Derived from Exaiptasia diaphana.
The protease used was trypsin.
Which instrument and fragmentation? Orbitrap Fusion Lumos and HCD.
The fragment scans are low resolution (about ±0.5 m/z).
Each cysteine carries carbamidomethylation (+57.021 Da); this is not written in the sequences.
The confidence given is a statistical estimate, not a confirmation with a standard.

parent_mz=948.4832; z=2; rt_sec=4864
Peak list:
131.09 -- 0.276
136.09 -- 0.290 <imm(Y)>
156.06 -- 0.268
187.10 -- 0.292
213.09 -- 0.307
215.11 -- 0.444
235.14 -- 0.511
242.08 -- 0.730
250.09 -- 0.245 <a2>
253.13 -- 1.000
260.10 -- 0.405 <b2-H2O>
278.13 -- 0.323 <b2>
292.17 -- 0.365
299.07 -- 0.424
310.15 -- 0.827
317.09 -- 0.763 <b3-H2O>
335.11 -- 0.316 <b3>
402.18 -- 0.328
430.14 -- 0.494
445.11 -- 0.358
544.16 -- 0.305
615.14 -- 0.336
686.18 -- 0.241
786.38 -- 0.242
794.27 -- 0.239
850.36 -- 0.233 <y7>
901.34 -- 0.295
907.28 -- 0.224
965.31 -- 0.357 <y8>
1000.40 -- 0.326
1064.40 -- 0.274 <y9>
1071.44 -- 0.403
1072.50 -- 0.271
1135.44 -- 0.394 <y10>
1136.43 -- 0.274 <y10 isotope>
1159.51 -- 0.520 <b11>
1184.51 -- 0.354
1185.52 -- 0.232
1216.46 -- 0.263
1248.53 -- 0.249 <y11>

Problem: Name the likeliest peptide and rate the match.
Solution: NYGVDVLAVDLSTNM(ox)IR
Confidence: 0.99